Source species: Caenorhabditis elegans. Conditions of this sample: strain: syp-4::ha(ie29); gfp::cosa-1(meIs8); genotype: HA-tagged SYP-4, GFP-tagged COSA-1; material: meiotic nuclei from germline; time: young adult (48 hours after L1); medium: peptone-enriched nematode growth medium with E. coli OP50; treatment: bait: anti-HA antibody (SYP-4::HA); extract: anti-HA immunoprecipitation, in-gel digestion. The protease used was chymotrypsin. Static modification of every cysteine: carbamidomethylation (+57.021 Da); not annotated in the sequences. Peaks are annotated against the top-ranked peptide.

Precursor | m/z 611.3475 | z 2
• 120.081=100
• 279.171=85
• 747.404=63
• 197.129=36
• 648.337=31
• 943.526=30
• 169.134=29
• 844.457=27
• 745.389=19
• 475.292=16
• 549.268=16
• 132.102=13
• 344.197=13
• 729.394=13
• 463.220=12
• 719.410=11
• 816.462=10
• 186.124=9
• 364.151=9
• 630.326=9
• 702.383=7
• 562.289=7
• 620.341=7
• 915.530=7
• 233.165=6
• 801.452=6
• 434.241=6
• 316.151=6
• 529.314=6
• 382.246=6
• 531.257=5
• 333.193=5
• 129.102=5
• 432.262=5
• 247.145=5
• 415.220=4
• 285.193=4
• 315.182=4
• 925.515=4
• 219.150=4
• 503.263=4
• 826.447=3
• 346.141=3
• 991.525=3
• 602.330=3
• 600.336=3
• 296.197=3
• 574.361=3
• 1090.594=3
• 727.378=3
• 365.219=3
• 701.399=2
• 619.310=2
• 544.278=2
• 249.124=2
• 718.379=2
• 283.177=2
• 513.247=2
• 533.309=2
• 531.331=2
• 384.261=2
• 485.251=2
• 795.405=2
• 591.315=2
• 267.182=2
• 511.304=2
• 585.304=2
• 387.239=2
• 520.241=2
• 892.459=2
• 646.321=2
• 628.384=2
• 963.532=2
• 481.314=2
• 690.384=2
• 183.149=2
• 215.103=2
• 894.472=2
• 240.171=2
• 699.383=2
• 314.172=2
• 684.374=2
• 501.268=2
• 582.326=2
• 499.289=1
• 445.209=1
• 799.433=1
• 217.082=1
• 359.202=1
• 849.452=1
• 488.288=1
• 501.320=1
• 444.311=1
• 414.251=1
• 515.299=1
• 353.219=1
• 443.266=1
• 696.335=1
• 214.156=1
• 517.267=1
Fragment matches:
132.10 y1
279.17 y2
475.29 y4
574.36 y5
186.12 b2
333.19 b3
434.24 b4
549.27 b5
648.34 b6
747.40 b7
844.46 b8
943.53 b9
1090.59 b10
315.18 b3-H2O
531.26 b5-H2O
630.33 b6-H2O
729.39 b7-H2O
826.45 b8-H2O
925.52 b9-H2O
620.34 a6
719.41 a7
816.46 a8
915.53 a9
169.13 int(VP-CO)
197.13 int(VP)
215.10 int(DV)
217.08 int(TD)
219.15 int(VF-CO)
247.15 int(VF)
249.12 int(FT)
296.20 int(VVP)
314.17 int(DVV)
316.15 int(TDV)
344.20 int(PVF)
346.14 int(FTD-H2O)
364.15 int(FTD)
415.22 int(TDVV)
443.27 int(VPVF)
463.22 int(FTDV)
120.08 imm(F)
Putative IDs:
* GKFTDVVPVFL	near certain
Modified residues: none; Elemental formula: C60H92N12O15; Theoretical neutral mass: 1220.6805 Da; Precursor error: -0.1 ppm; Explained intensity: 79%; Cleavages seen: 9 of 10; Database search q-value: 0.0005; Protein match: Probable 3-ketoacyl-CoA thiolase (hadb-1, P34255); Position in protein: 231-241; Neutral mass: 1220.680 Da; Residues whose order the peaks leave open: G1-K2